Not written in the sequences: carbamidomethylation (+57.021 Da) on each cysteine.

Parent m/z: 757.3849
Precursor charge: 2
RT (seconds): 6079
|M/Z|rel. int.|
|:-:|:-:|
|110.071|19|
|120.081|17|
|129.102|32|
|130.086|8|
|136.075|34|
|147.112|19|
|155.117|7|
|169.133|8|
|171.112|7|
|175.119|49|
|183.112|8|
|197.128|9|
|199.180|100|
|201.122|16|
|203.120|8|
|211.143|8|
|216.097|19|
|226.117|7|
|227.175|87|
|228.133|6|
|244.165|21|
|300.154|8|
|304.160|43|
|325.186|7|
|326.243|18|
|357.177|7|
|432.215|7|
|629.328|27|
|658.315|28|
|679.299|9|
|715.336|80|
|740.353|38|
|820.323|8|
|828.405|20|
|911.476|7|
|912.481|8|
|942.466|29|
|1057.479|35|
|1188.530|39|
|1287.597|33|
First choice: LIVMDNLGPEQER 99%
Molecular formula: C64H108N18O22S
Calculated mass: 1512.7606 Da
Bonds covered: 9 of 12
Species: Mus musculus
Order not shown by the fragments: N6-L7, P9-E10
Marked peaks:
m/z 171.112: int LG
m/z 175.119: y1
m/z 199.180: a2
m/z 227.175: b2
m/z 228.133: int NL
m/z 304.160: y2
m/z 326.243: b3
m/z 432.215: y3
m/z 658.315: y5
m/z 715.336: y6
m/z 942.466: y8
m/z 1057.479: y9
m/z 1188.530: y10
m/z 1287.597: y11

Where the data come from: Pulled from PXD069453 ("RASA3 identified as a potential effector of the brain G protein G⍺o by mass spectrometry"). Sample origin: Mus musculus. The sample: material: whole brain lysate immunoprecipitate; treatment: anti-Gαo IP, GDP; dose: 100 µM nucleotide; extract: gel plug in-gel tryptic digest. The protease used was trypsin. Acquisition instrument: Q Exactive Plus.